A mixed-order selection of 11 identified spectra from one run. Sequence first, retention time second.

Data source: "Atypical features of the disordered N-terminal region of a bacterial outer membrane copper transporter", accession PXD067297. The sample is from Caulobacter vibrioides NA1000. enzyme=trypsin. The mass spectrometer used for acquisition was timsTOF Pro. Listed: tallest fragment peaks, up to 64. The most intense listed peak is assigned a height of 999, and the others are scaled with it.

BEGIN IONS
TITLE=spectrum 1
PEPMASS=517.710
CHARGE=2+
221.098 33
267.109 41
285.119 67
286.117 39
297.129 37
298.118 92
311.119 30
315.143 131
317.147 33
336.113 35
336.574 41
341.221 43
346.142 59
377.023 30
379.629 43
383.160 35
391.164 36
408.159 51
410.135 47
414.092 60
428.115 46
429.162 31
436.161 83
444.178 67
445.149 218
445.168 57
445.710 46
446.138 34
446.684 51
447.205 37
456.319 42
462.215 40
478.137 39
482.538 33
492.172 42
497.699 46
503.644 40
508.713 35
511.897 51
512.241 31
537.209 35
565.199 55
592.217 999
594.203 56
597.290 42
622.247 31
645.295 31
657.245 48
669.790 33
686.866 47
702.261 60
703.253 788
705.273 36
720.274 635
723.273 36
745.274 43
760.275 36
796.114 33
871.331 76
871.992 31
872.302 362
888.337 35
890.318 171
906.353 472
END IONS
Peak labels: 285.119 y2 +EH, 445.149 y3 +C[+57.0215], 592.217 y4 +F, 720.274 y5 +Q, 906.353 y6 +W, 315.143 b3 +GAW, 267.109 y2-H2O, 702.261 y5-H2O, 703.253 y5-NH3, 888.337 y6-H2O, 445.168 y6-NH3²⁺, 436.161 internal-QFC[+57.0215], 462.215 internal-WQF
Leading candidate: GAWQFC[+57.0215]EH
How sure: 99%
tR = 27.7 min

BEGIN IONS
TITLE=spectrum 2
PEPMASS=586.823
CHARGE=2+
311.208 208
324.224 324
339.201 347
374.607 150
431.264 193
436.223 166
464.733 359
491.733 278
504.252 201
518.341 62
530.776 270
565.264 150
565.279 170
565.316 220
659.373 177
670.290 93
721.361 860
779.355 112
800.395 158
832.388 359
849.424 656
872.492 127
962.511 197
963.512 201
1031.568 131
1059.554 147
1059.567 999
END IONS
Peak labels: 436.223 y3 +NFR, 565.279 y4 +E, 721.361 y6 +GV, 849.424 y7 +Q, 962.511 y8 +L, 1059.554 y9 +P, 324.224 b3 +IPL, 832.388 y7-NH3, 339.201 internal-PLQ, 963.512 y8 iso1
Leading candidate: IPLQGVENFR
How sure: 99%
tR = 34.4 min

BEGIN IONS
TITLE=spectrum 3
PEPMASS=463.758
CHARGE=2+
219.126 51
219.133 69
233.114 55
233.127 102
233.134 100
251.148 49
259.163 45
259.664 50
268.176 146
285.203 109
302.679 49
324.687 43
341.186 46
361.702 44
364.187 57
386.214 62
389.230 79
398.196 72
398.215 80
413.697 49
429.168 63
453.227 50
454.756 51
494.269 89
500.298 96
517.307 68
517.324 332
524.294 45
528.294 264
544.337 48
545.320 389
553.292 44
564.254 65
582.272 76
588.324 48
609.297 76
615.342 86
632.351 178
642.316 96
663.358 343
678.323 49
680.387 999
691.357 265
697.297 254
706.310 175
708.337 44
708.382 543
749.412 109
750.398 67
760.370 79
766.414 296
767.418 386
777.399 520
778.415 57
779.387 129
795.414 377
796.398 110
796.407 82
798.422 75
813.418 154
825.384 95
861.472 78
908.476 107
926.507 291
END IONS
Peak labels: 219.133 y2 +SI, 642.316 y5 +PYY, 798.422 y6 +R, 285.203 b2 +KR, 545.320 b4 +PY, 708.382 b5 +Y, 795.414 b6 +S, 398.215 b6²⁺, 364.187 y3-H2O, 268.176 b2-NH3, 528.294 b4-NH3, 691.357 b5-NH3, 777.399 b6-H2O, 517.324 a4, 680.387 a5, 767.418 a6, 454.756 precursor-H2O²⁺, 926.507 precursor
Leading candidate: KRPYYSI
How sure: 95%
tR = 19.3 min

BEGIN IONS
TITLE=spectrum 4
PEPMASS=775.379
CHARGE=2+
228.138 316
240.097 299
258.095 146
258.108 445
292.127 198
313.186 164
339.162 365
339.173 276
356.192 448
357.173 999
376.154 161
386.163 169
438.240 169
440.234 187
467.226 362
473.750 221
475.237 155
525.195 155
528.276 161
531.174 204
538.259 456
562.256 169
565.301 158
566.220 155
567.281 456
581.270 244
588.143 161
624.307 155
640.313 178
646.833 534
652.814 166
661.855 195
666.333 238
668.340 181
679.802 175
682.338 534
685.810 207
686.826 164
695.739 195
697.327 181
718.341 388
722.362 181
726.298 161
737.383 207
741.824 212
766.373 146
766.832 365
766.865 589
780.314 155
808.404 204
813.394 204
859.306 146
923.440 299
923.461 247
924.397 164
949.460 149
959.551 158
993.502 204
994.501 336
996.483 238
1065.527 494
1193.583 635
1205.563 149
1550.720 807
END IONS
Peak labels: 438.240 y3 +QYK, 567.281 y4 +Q[+0.9840], 666.333 y5 +V, 737.383 y6 +A, 808.404 y7 +A, 923.440 y8 +D, 994.501 y9 +A, 1065.527 y10 +A, 1193.583 y11 +Q, 646.833 y12²⁺ +V, 258.108 b2 +EQ, 357.173 b3 +V, 240.097 b2-H2O, 339.162 b3-H2O, 467.226 b4-H2O, 538.259 b5-H2O, 766.373 precursor-H2O²⁺, 766.865 precursor-NH3²⁺, 292.127 internal-QY, 356.192 internal-QVQ
Leading candidate: EQVQAADAAVQ[+0.9840]QYK
How sure: 85%
Alternative assignments: EQVQAADAAVQQ[+0.9840]YK, 10%
tR = 23.1 min

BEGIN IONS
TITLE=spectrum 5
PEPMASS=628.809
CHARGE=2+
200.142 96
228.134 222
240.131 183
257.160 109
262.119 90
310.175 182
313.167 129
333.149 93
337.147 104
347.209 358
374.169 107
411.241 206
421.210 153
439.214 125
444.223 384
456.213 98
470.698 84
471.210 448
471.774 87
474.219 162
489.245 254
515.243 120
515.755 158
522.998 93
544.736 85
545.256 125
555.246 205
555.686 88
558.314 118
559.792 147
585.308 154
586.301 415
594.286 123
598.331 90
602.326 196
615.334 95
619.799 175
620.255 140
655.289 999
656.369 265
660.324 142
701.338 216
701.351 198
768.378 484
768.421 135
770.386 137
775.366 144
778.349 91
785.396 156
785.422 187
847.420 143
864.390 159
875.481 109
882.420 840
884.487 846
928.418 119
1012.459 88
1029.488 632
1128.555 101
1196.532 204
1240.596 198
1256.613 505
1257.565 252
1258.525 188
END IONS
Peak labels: 310.175 y2 +KY, 439.214 y3 +E, 655.289 y5 +TD, 768.378 y6 +L, 882.420 y7 +N, 1029.488 y8 +F, 515.243 y8²⁺, 1128.555 y9 +V, 228.134 b3 +AGV, 489.245 b5 +FN, 602.326 b6 +L, 421.210 y3-H2O, 1012.459 y8-NH3, 585.308 b6-NH3, 200.142 a3, 619.799 precursor-H2O²⁺, 1256.613 precursor, 474.219 internal-TDEK
Leading candidate: AGVFNLTDEKY
How sure: 99%
tR = 37.2 min

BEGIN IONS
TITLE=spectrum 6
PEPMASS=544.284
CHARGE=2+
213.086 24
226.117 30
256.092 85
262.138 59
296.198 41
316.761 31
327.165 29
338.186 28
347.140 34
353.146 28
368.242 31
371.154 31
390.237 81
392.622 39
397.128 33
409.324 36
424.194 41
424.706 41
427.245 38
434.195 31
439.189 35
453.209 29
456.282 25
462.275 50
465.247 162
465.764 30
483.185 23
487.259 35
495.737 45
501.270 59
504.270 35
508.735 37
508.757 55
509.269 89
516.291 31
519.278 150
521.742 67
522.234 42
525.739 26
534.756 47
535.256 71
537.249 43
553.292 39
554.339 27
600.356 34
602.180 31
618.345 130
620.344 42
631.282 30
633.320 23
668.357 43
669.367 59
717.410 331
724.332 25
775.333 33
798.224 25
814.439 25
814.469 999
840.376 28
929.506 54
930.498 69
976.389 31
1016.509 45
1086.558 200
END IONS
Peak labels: 262.138 y2 +DK, 390.237 y3 +K, 519.278 y4 +E, 618.345 y5 +V, 717.410 y6 +V, 814.469 y7 +P, 929.506 y8 +D, 465.247 y8²⁺, 1016.509 y9 +S, 508.757 y9²⁺, 371.154 b4, 501.270 y4-H2O, 256.092 b3-H2O, 353.146 b4-H2O, 213.086 internal-DP, 296.198 internal-PVV, 456.282 internal-VVEK, 668.357 internal-PVVEKD
Leading candidate: ASDPVVEKDK
How sure: 99%
tR = 9.6 min

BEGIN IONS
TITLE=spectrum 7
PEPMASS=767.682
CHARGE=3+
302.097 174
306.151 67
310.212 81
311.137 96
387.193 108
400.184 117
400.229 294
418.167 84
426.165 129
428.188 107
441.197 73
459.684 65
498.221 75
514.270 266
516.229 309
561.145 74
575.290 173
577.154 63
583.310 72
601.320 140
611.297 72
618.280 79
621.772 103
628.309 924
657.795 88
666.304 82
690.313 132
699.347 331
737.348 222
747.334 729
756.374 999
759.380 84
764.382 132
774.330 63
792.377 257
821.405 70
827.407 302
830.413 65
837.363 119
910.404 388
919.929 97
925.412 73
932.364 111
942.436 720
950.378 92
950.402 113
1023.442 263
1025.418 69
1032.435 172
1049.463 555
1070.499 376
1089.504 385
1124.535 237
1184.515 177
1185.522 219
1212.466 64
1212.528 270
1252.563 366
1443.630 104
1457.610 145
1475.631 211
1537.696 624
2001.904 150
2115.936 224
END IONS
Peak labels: 400.229 y3 +PQR, 514.270 y4 +N, 628.309 y5 +N, 699.347 y6 +A, 756.374 y7 +G, 827.407 y8 +A, 942.436 y9 +D, 1089.504 y10 +F, 1252.563 y11 +Y, 919.929 y16²⁺, 2001.904 y17 +Y, 2115.936 y18 +N, 950.402 b8, 1049.463 b9 +V, 1212.528 b10 +Y, 837.363 b15²⁺, 611.297 y5-NH3, 306.151 y5-NH3²⁺, 925.412 y9-NH3, 618.280 y11-NH3²⁺, 1032.435 b9-NH3, 516.229 b9-H2O²⁺, 1457.610 b12-NH3, 311.137 internal-YF, 426.165 internal-YFD
Leading candidate: NANYDRDTVYFDAGANNPQR
How sure: 99%
tR = 26.0 min

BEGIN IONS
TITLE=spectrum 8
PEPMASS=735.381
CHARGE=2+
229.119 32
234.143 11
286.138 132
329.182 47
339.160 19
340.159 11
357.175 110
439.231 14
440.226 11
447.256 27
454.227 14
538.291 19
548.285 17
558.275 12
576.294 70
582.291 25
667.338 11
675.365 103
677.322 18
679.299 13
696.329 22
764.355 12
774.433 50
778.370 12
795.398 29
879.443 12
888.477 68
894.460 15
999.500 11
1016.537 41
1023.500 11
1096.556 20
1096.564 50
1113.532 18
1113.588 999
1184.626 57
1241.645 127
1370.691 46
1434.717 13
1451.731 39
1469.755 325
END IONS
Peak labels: 234.143 y2 +SK, 447.256 y4 +NV, 576.294 y5 +E, 675.365 y6 +V, 774.433 y7 +V, 888.477 y8 +N, 1016.537 y9 +Q, 1113.588 y10 +P, 1184.626 y11 +A, 1241.645 y12 +G, 1370.691 y13 +E, 229.119 b2 +VE, 286.138 b3 +G, 357.175 b4 +A, 454.227 b5 +P, 582.291 b6 +Q, 696.329 b7 +N, 795.398 b8 +V, 894.460 b9 +V, 1023.500 b10 +E, 999.500 y9-NH3, 1096.564 y10-NH3, 548.285 y10-H2O²⁺, 339.160 b4-H2O, 679.299 b7-NH3, 778.370 b8-NH3, 329.182 a4, 1469.755 precursor, 340.159 internal-PQN, 439.231 internal-PQNV, 667.338 internal-PQNVVE
Leading candidate: VEGAPQNVVENVSK
How sure: 99%
tR = 34.7 min

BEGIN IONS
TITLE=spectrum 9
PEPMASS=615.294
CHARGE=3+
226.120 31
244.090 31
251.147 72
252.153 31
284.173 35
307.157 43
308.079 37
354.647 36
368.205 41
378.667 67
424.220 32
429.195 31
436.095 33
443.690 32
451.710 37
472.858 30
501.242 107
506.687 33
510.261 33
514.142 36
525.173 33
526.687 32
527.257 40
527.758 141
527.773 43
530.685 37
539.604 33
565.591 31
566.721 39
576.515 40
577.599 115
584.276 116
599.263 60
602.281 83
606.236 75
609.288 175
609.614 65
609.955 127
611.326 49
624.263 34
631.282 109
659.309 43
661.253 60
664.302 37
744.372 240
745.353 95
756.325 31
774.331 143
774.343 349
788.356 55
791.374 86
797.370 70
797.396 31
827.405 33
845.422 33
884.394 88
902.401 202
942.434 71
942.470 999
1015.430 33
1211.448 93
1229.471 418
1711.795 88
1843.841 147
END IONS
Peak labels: 284.173 y2 +HK, 631.282 y5 +DTM, 744.372 y6 +L, 845.422 y7 +T, 942.470 y8 +P, 797.370 y14²⁺, 577.599 y15³⁺ +H, 251.147 b2 +IH, 501.242 b4 +SY, 659.309 b6 +TG, 774.343 b7 +D, 902.401 b8 +Q, 451.710 b8²⁺, 827.405 y7-H2O, 527.257 y9-NH3²⁺, 788.356 y14-H2O²⁺, 584.276 b5-H2O, 756.325 b7-H2O, 378.667 b7-H2O²⁺, 884.394 b8-H2O, 609.288 precursor-H2O³⁺, 609.614 precursor-NH3³⁺, 226.120 internal-QP
Leading candidate: IHSYTGDQPTLDTMHK
How sure: 99%
tR = 20.5 min

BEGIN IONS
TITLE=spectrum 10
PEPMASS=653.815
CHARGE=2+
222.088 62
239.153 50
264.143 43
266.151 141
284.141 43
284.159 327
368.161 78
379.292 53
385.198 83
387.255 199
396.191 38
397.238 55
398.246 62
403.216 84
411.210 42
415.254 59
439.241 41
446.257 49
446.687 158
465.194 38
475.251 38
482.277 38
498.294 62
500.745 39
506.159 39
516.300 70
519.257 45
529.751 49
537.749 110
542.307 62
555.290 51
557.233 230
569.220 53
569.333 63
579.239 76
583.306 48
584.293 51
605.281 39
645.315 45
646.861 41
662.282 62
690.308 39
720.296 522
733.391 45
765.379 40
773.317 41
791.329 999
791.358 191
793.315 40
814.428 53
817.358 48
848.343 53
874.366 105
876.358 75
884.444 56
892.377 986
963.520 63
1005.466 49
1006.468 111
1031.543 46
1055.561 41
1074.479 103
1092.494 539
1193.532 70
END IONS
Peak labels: 557.233 y5, 720.296 y6 +Y, 791.329 y7 +A, 892.377 y8 +T, 446.687 y8²⁺, 1005.466 y9 +I, 1092.494 y10 +S, 1193.532 y11 +T, 415.254 b4, 516.300 b5 +T, 773.317 y7-H2O, 874.366 y8-H2O, 1074.479 y10-H2O, 537.749 y10-H2O²⁺, 284.159 b3-H2O, 397.238 b4-H2O, 498.294 b5-H2O, 569.333 b6-H2O, 645.315 precursor-NH3²⁺, 403.216 internal-TSIT, 465.194 internal-TAYE
Leading candidate: LTSITAYENTHG
How sure: 99%
tR = 25.4 min

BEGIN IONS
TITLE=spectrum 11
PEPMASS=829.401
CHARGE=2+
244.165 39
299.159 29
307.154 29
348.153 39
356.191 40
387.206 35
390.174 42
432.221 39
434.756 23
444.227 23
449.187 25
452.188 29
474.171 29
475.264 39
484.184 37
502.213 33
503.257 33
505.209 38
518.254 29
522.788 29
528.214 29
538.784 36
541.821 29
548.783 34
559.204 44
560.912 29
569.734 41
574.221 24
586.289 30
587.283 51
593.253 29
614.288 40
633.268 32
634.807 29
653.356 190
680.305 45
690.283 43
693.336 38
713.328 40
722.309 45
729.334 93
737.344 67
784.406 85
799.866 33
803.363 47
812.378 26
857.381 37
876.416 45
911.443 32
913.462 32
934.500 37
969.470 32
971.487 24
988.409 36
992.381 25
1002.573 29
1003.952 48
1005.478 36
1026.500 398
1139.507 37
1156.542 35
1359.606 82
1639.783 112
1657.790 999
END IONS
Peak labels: 653.356 y5, 784.406 y6 +M, 969.470 y8 +GQ, 1026.500 y9 +G, 1359.606 y12 +GFE, 680.305 y12²⁺, 737.344 y13²⁺ +N, 356.191 b4, 503.257 b5 +F, 614.288 b6-H2O, 729.334 b8-NH3, 857.381 b9-NH3, 988.409 b10-NH3, 475.264 a5, 1657.790 precursor, 432.221 internal-INGF
Leading candidate: AINGFEGGQMPLHMR
How sure: 99%
tR = 34.5 min